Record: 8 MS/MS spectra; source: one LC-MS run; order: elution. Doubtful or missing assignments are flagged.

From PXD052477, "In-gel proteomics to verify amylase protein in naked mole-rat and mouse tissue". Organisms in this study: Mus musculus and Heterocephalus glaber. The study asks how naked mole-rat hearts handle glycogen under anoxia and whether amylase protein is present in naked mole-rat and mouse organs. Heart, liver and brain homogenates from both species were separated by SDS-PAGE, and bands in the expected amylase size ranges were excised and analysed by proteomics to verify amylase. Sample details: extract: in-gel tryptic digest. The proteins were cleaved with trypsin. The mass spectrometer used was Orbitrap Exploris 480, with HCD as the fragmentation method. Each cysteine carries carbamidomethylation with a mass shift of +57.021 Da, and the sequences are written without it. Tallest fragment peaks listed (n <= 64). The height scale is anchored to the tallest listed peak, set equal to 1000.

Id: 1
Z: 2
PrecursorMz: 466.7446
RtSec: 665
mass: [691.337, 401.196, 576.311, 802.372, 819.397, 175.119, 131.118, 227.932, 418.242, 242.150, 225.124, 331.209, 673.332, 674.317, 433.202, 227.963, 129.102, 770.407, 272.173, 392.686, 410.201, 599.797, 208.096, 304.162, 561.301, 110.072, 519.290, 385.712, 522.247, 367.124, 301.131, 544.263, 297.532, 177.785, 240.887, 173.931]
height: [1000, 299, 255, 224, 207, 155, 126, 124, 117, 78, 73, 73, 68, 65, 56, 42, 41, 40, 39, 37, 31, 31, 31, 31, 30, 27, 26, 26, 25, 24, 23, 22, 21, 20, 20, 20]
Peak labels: nothing assigned
Shortlist: unassigned
Precursor neutral mass: 931.475 Da

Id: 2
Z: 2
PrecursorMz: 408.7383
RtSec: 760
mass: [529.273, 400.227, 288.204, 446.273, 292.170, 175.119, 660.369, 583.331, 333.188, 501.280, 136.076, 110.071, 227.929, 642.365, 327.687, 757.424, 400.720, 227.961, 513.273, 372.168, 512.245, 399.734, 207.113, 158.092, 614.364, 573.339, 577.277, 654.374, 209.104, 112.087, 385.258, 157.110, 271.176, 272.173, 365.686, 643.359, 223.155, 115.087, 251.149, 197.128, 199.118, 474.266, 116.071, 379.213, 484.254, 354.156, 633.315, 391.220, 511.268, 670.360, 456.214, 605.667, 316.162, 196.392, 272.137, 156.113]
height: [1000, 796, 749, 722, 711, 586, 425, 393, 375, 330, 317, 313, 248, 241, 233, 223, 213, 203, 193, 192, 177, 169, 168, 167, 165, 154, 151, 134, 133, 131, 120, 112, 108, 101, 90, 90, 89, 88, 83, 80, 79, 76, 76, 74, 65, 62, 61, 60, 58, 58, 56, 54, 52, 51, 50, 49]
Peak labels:
175.119  y1 +R
288.204  y2 +L
474.266  y4 +GE
573.339  y5 +V
660.369  y6 +S
400.227  b4
529.273  b5 +E
642.365  b6 +L
157.110  y1-H2O
158.092  y1-NH3
271.176  y2-NH3
511.268  b5-H2O
512.245  b5-NH3
501.280  a5
614.364  a6
399.734  precursor-H2O++
112.087  R-NH3 immonium
Shortlist:
1) RSVGELR [95%]
Precursor neutral mass: 815.462 Da

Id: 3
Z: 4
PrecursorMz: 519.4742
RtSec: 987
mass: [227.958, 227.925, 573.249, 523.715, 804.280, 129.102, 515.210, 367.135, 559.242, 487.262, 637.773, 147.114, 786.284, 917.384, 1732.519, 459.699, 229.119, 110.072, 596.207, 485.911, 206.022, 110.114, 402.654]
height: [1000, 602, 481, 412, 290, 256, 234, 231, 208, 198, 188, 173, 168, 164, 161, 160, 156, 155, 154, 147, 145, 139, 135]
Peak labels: nothing assigned
Shortlist: no confident match
Precursor neutral mass: 2073.868 Da

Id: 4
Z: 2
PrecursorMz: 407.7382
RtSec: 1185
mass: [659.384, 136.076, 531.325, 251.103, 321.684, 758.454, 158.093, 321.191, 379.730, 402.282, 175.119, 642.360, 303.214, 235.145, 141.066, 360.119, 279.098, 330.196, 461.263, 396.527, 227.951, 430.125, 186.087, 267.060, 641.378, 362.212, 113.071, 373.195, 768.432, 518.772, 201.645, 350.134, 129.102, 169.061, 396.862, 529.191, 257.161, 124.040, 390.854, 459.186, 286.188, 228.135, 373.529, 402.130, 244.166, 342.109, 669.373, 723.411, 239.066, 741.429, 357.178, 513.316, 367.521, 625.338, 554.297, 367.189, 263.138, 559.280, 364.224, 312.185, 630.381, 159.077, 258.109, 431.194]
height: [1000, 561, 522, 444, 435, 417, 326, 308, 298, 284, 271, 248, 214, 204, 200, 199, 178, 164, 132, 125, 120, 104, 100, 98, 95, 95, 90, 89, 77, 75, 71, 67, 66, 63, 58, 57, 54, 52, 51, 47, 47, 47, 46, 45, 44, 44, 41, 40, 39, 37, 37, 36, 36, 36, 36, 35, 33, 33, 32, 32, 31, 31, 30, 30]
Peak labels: nothing assigned
Shortlist: unassigned
Precursor neutral mass: 813.462 Da

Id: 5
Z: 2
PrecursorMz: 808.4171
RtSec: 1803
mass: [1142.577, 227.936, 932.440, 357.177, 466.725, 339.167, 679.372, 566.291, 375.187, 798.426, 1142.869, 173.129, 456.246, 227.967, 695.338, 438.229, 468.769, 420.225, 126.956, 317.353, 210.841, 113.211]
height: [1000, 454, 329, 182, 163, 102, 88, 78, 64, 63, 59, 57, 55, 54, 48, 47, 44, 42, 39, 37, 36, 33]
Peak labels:
932.440  y10
466.725  y10++
1142.577  y12 +PL
375.187  b4
357.177  b4-H2O
456.246  b5-H2O
173.129  a2
Shortlist:
1) VTSSVPLPSGGTSSPSR [60%]
2) anything else [40%]
Precursor neutral mass: 1614.820 Da

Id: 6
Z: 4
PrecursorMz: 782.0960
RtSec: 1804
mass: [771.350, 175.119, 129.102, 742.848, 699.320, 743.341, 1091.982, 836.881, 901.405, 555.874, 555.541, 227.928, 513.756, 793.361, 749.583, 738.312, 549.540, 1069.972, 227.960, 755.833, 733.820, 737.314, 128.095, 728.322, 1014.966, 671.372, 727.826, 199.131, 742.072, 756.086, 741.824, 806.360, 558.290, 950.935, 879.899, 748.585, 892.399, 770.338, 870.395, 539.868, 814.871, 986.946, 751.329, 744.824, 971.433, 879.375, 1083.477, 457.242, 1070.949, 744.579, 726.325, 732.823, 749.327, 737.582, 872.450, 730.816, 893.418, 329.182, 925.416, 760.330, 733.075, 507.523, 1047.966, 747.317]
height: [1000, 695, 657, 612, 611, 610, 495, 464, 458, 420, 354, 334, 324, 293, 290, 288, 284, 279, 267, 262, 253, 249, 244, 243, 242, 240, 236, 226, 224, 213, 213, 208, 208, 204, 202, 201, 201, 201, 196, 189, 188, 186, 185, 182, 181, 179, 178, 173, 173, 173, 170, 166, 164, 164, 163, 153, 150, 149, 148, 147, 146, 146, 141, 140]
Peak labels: nothing assigned
Shortlist: unidentified
Precursor neutral mass: 3124.355 Da

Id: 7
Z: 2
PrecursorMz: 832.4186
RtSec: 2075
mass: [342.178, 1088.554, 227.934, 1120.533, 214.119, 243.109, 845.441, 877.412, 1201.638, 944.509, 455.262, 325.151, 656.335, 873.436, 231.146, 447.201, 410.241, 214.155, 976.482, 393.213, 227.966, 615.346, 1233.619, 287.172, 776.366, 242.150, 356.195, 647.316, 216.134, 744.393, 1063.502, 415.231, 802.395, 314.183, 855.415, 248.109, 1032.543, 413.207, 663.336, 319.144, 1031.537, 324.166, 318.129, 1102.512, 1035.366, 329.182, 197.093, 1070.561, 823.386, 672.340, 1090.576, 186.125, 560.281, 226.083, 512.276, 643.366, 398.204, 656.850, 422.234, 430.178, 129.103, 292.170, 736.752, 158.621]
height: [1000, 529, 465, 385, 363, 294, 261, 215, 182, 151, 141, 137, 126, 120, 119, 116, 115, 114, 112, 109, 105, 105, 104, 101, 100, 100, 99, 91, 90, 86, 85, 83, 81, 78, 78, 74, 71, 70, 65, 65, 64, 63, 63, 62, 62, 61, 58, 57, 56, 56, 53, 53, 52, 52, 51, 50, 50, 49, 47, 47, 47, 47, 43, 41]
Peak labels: nothing assigned
Shortlist: unknown
Precursor neutral mass: 1662.823 Da

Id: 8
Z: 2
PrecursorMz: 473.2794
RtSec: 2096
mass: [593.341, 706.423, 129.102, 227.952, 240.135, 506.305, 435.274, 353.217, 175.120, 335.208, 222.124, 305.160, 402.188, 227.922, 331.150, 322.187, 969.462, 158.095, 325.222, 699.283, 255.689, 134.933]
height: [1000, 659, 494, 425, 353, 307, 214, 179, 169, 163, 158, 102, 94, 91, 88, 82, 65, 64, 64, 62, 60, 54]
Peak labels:
175.120  y1 +R
593.341  y5
706.423  y6 +L
240.135  b2 +[-17.0265]-QK
353.217  b3 +L
158.095  y1-NH3
222.124  b2-H2O
335.208  b3-H2O
325.222  a3
Shortlist:
1) [-17.0265]-QKLYALAR [65%]
2) anything else [35%]
Precursor neutral mass: 944.544 Da